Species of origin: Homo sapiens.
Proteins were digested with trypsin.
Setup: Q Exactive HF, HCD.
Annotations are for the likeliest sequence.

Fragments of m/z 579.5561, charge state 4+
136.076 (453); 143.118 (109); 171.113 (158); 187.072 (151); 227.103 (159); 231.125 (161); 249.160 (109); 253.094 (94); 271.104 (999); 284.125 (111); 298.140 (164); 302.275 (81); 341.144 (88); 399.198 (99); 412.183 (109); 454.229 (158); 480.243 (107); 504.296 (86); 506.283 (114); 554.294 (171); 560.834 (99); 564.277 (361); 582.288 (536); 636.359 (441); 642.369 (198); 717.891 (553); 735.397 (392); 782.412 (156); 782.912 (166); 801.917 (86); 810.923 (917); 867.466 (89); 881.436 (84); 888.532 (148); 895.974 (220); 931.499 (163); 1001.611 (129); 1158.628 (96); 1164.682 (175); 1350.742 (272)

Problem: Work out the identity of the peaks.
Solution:
ion	m/z
y2 +HD	271.104
y3 +K	399.198
y8++	506.283
y9 +F	1158.628
y10++ +L	636.359
y11++ +Y	717.891
y12++ +E	782.412
y13++ +G	810.923
y14++ +L	867.466
y15++ +G	895.974
y16++ +A	931.499
b2 +LG	171.113
b5 +GPE	454.229
b7 +AG	582.288
b10 +LGE	881.436
y2-H2O	253.094
y13-H2O++	801.917
b7-H2O	564.277
a2	143.118
a7	554.294
GE internal	187.072
PE internal	227.103
GPE internal	284.125
PEA internal	298.140
GGPE internal	341.144
imm. Y	136.076
y12++ isotope	782.912

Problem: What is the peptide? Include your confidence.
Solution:
1) LGGPEAGLGEYLFERLTLKHD (99%)

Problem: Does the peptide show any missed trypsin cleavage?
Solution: Uncut after R15 and K19; total 2.